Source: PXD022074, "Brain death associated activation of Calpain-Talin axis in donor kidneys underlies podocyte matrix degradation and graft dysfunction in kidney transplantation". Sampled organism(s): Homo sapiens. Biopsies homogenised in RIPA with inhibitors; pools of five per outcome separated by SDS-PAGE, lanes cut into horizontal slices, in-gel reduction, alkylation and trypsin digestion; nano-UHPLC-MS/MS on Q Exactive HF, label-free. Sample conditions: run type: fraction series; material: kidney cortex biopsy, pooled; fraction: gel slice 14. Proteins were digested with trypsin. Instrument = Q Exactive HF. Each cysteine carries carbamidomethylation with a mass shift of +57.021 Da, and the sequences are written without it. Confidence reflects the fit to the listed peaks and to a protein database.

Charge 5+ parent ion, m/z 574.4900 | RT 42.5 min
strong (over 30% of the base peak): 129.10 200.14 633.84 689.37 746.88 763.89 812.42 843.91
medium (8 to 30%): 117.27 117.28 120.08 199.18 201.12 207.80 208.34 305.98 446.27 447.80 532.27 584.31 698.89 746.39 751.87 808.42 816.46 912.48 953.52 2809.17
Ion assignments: y4 = 446.27, b5 = 584.31, y12^2 = 633.84, y13-18^2 = 689.37, y14^2 = 763.89, b7 = 812.42, y8 = 816.46, y15^2 = 843.91, y9 = 953.52
What it could be:
* AQDRIVEVN[+0.9840]GVCMEGKQHGDVVSAIR: about even
* AQDRIVEVNGVCMEGKQHGDVVSAIR as its M+1 isotope: less likely
The extra dalton could be deamidation or an isotope peak.
Protein: Na(+)/H(+) exchange regulatory cofactor NHE-RF1 (NHERF1, O14745); Species: Homo sapiens